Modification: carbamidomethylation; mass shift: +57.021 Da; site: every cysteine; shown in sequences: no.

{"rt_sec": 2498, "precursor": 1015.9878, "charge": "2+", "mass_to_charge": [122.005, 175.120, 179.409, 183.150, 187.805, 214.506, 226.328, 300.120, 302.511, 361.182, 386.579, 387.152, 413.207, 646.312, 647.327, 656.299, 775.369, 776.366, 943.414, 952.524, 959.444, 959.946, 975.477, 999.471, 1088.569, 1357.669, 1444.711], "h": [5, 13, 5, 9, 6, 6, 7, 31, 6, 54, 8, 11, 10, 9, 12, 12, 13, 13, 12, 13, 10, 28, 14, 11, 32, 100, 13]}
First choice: LPSN[Deamidated]SSSPGDITVEGLDGER 99%
Modified residues: deamidation on N4 | Formula: C83H135N23O36 | Theoretical neutral mass: 2029.9440 Da | Mass error: +8.4 ppm | Matched intensity: 74% | Backbone bonds with an ion: 10 of 19 | Protein's organism: Homo sapiens | Observed mass: 2029.961 Da | Residues whose order the peaks leave open: P2-N4, P8-D10, T12-V13, G15-D17, G18-E19
Marked peaks:
m/z 175.120: y1
m/z 183.150: a2
m/z 300.120: internal-PSN[Deamidated]
m/z 361.182: y3
m/z 387.152: internal-PSN[Deamidated]S
m/z 413.207: b4
m/z 646.312: y6
m/z 656.299: b7-18
m/z 775.369: y7
m/z 943.414: b10
m/z 959.444: y19^2+
m/z 975.477: y9
m/z 1088.569: y10
m/z 1357.669: y13
m/z 1444.711: y14

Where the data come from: The sample comes from Homo sapiens. The digest was prepared with trypsin. Spectra were acquired by HCD fragmentation.